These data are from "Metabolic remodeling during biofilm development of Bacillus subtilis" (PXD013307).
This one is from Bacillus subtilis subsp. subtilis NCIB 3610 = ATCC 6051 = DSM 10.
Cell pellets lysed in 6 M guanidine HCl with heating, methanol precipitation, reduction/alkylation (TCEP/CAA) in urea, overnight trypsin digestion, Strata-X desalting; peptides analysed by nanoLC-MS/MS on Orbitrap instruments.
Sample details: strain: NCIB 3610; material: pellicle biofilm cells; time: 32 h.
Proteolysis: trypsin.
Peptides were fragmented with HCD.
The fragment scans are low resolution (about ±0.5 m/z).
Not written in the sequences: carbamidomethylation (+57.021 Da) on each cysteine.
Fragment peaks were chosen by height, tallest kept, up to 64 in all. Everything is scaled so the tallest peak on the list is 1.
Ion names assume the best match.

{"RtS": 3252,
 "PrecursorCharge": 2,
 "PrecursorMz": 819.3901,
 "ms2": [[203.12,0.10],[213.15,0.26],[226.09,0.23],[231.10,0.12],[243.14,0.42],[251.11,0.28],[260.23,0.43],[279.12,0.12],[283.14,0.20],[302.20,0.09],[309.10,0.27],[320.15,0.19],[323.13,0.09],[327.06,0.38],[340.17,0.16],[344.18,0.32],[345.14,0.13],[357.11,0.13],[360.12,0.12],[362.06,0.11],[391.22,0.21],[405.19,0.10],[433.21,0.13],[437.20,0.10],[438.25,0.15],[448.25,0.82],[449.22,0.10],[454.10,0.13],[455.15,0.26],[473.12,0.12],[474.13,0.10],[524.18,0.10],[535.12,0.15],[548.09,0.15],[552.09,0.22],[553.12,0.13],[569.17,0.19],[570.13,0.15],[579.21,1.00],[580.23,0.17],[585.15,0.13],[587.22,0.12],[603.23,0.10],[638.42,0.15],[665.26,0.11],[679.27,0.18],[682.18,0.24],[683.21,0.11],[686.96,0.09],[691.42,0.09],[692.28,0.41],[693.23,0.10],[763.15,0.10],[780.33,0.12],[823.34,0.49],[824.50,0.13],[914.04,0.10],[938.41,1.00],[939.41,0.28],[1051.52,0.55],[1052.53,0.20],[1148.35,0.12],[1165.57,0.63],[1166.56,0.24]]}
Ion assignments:
* 203.12 = a2
* 213.15 = b2-H2O
* 231.10 = b2
* 243.14 = y2-NH3
* 260.23 = y2
* 327.06 = b3-H2O
* 345.14 = b3
* 391.22 = y3
* 448.25 = y4
* 449.22 = y4 isotope
* 455.15 = b4-H2O
* 473.12 = b4
* 569.17 = b5-H2O
* 579.21 = y5
* 580.23 = y5 isotope
* 587.22 = b5
* 692.28 = y6
* 693.23 = y6 isotope
* 823.34 = y7
* 824.50 = y7 isotope
* 938.41 = y8
* 939.41 = y8 isotope
* 1051.52 = y9
* 1052.53 = y9 isotope
* 1165.57 = y10
* 1166.56 = y10 isotope
Top candidate: ETNQNLDMIMGMIK (confidence 99%)
Modifications: none; Chemical formula: C67H116N18O23S3; Calculated monoisotopic mass: 1636.7623 Da; Bonds covered: 11 of 13; Taxon: Bacillus subtilis; Residues whose order the peaks leave open: E1-T2, I13-K14